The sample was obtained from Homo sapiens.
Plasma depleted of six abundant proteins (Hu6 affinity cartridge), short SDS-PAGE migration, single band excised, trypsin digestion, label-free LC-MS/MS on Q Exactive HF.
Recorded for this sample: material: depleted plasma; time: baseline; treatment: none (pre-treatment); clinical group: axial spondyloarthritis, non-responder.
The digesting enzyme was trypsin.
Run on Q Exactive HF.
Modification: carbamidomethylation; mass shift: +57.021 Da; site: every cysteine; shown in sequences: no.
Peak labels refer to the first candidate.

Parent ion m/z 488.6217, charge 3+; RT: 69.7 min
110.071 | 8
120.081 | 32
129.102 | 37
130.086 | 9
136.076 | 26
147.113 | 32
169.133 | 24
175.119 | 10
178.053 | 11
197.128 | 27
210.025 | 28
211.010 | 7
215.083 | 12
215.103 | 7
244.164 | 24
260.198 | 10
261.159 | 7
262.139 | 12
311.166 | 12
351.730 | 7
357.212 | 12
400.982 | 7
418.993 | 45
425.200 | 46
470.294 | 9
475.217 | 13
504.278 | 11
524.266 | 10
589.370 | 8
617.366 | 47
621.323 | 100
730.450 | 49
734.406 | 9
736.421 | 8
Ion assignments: {"147.113": "y1", "262.139": "y2", "425.200": "y3", "524.266": "y4", "621.323": "y5", "311.166": "y5++", "734.406": "y6", "261.159": "b2", "504.278": "b4", "617.366": "b5", "730.450": "b6", "129.102": "y1-H2O", "130.086": "y1-NH3", "357.212": "b6-NH3++", "589.370": "a5", "169.133": "int(PV-CO)", "197.128": "int(PV)", "470.294": "int(LKN(deam)I)", "475.217": "int(PVYD)", "120.081": "Imm-F", "136.076": "Imm-Y"}
Ranking:
  FLKN(deam)IILPVYDK	confident, 98%
PTMs: deamidation on N4; Chemical formula: C72H114N14O18; Calculated monoisotopic mass: 1462.8436 Da; Precursor error: -0.2 ppm; Intensity explained: 74%; Cleavages seen: 9 of 11; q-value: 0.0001; Source protein: Apolipoprotein B-100 (APOB, P04114); Residues: 3671-3682; Residues whose order the peaks leave open: F1-L2, K3-N4